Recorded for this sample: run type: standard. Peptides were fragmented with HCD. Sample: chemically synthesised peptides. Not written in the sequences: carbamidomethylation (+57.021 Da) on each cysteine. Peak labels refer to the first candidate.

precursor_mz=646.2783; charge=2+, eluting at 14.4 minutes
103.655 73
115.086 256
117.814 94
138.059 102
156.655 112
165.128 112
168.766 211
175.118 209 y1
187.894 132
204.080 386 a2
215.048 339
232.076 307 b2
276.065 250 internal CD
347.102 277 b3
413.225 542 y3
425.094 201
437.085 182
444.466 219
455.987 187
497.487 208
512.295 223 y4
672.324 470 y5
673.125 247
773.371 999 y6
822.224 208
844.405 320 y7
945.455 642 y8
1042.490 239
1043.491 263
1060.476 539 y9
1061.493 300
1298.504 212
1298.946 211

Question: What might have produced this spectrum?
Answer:
* ACDTATCVTHR	0.99

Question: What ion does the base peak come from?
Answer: Ion y6 is the peak at m/z 773.371: the last 6 residues (TCVTHR), charge 1+.

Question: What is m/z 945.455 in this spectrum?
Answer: m/z 945.455 is y8: the last 8 residues (TATCVTHR), charge 1+.